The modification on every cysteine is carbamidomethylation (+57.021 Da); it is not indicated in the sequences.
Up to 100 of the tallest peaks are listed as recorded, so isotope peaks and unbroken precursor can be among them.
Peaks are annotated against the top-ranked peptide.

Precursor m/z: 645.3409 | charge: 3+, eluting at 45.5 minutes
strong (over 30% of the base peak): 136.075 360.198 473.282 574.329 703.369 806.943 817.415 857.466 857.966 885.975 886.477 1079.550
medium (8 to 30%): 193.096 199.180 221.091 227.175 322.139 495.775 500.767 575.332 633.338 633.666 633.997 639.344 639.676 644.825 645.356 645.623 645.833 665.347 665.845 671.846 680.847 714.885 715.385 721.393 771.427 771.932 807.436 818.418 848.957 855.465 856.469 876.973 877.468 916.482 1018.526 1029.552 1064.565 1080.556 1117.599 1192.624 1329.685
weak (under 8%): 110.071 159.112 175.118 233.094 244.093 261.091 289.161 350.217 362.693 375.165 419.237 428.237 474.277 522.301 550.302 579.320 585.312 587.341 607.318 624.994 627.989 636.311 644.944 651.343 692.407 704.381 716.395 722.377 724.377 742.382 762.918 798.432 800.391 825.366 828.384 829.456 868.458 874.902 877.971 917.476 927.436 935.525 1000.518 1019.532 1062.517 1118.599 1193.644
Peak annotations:
175.118: y1
289.161: y2
360.198: y3
473.282: y4
574.329: y5
703.369: y6
817.415: y7
916.482: y8
1079.550: y9
1192.624: y10
1329.685: y11
665.347: y11^2
714.885: y12^2
771.427: y13^2
806.943: y14^2
857.466: y15^2
885.975: y16^2
221.091: b2
322.139: b3
742.382: b7
855.465: b8
428.237: b8^2
1018.526: b9
1117.599: b10
680.847: b12^2
800.391: y7-NH3
1062.517: y9-NH3
762.918: y13-NH3^2
798.432: y14-NH3^2
848.957: y15-NH3^2
876.973: y16-H2O^2
375.165: b4-H2O
724.377: b7-H2O
362.693: b7-H2O^2
419.237: b8-H2O^2
1000.518: b9-H2O
500.767: b9-H2O^2
550.302: b10-H2O^2
607.318: b11-H2O^2
671.846: b12-H2O^2
193.096: a2
639.344: parent-H2O^3
244.093: internal-NE
350.217: internal-LVH
110.071: imm(H)
136.075: imm(Y)
575.332: y5 iso1
639.676: parent-H2O^3 iso1
665.845: y11^2 iso1
715.385: y12^2 iso1
771.932: y13^2 iso1
818.418: y7 iso1
856.469: b8 iso1
857.966: y15^2 iso1
877.468: y16-H2O^2 iso1
877.971: y16-H2O^2 iso2
886.477: y16^2 iso1
1019.532: b9 iso1
1080.556: y9 iso1
1118.599: b10 iso1
Match: YGTALVHLYVNETLANR (99%)
Theoretical neutral mass: 1933.0058 Da | Intensity explained: 76% | Residues whose order the peaks leave open: none

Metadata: Sample conditions: run type: standard. Fragmentation = HCD. No biological sample was used; the peptides were synthesised.